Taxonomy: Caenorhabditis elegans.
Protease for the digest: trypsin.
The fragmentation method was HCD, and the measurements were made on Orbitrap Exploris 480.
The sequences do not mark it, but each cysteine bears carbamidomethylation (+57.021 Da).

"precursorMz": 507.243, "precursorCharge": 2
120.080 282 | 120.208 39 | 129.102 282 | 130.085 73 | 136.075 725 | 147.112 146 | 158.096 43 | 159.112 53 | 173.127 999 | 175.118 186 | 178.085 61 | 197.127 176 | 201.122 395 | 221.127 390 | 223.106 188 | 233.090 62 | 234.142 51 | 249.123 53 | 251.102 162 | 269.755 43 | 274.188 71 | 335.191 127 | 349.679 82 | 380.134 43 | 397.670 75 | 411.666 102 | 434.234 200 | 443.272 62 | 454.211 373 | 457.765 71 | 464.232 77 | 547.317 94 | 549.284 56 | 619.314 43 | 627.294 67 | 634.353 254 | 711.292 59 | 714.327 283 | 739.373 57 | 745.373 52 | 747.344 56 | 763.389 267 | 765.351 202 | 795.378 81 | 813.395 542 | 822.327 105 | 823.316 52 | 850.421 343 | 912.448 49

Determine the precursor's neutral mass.
(m/z − 1.00728) × 2 = 1012.471 Da.

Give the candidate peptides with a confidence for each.
1. TFSEVDTSK (confident)

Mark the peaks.
imm F (120.080), y1-H2O (129.102), y1-NH3 (130.085), y1 (147.112), a2 (221.127), y2 (234.142), b2 (249.123), y3 (335.191), y5 (549.284), y7-H2O (747.344), y7 (765.351), y8 (912.448)

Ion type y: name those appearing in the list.
y1, y2, y3, y5, y7 and y8.

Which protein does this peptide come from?
Dienelactone hydrolase domain-containing protein (CELE_D1022.4, Q18926), residues 109 to 117.

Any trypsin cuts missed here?
No.